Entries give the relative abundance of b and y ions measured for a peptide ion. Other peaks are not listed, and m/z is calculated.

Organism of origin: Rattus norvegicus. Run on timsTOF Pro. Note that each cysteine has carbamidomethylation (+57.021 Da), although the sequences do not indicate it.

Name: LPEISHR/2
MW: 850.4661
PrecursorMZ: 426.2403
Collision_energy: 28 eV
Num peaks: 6
312.178 226 y2
340.187 322 b3
399.210 349 y3
512.294 800 y4
641.337 999 y5
738.389 833 y6

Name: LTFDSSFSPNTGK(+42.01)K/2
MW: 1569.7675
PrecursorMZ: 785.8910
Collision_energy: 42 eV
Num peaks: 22
215.139 177 b2
317.218 197 y2
362.207 142 b3
374.240 232 y3
475.287 175 y4
477.234 387 b4
564.266 187 b5
589.330 136 y5
651.298 236 b6
686.383 999 y6
773.415 901 y7
798.367 61 b7
885.399 122 b8
920.484 596 y8
982.452 201 b9
1007.516 566 y9
1094.548 258 y10
1096.495 41 b10
1209.575 407 y11
1254.564 22 b12
1356.643 224 y12
1424.669 108 b13

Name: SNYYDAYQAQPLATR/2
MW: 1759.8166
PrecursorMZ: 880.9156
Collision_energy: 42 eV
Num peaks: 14
276.167 198 y2
347.204 244 y3
460.288 236 y4
557.341 999 y5
685.399 313 y6
714.273 116 b6
756.436 539 y7
877.336 98 b7
884.495 313 y8
1005.395 116 b8
1047.558 108 y9
1076.432 151 b9
1204.491 141 b10
1301.543 108 b11

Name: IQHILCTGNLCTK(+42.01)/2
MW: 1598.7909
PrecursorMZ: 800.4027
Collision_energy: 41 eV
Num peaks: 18
290.171 800 y2
379.209 613 b3
450.202 999 y3
492.293 651 b4
563.286 309 y4
605.377 574 b5
677.329 116 y5
734.350 182 y6
765.408 828 b6
835.398 403 y7
866.455 381 b7
923.477 287 b8
995.428 199 y8
1037.520 558 b9
1108.513 116 y9
1150.604 375 b10
1310.634 276 b11
1411.682 276 b12

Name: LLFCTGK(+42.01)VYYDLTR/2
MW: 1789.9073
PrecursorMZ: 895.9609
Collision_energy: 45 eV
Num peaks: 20
227.175 376 b2
276.167 102 y2
374.244 349 b3
389.251 505 y3
504.278 644 y4
534.274 311 b4
635.322 424 b5
667.341 510 y5
692.344 231 b6
830.404 730 y6
862.449 236 b7
929.473 999 y7
961.518 849 b8
1099.578 317 y8
1124.581 290 b9
1156.600 435 y9
1257.647 451 y10
1417.678 285 y11
1515.755 301 b12
1564.746 124 y12

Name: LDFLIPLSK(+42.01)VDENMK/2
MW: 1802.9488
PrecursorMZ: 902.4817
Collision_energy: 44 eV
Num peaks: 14
278.153 252 y2
376.187 293 b3
392.196 170 y3
489.271 999 b4
521.239 222 y4
602.355 498 b5
636.266 167 y5
735.334 331 y6
905.440 198 y7
992.472 188 y8
1105.556 194 y9
1202.609 593 y10
1315.693 89 y11
1428.777 72 y12

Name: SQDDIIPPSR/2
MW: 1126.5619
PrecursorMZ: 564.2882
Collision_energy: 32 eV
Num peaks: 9
331.125 389 b3
446.152 571 b4
456.257 999 y4
559.236 357 b5
569.341 376 y5
672.320 383 b6
682.425 584 y6
797.452 350 y7
912.479 895 y8

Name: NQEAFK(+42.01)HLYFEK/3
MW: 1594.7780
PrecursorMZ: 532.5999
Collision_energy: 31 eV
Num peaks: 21
243.109 335 b2
276.155 568 y2
372.151 353 b3
418.719 557 y6²⁺
423.224 718 y3
443.188 407 b4
449.214 861 b7²⁺
503.771 999 y7²⁺
505.756 138 b8²⁺
577.306 766 y8²⁺
586.287 670 y4
587.288 473 b9²⁺
612.824 754 y9²⁺
677.346 676 y10²⁺
699.371 592 y5
725.344 287 b11²⁺
741.375 191 y11²⁺
836.430 759 y6
1006.536 347 y7
1153.604 515 y8
1224.641 557 y9

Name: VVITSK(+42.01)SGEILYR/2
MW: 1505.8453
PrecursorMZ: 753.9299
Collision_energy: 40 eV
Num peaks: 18
312.228 930 b3
338.182 707 y2
413.276 953 b4
451.266 561 y3
500.308 999 b5
564.350 323 y4
670.413 469 b6
693.393 630 y5
750.414 676 y6
757.445 546 b7
814.467 369 b8
837.446 807 y7
943.509 192 b9
1007.552 699 y8
1056.594 169 b10
1094.584 430 y9
1195.632 500 y10
1308.716 338 y11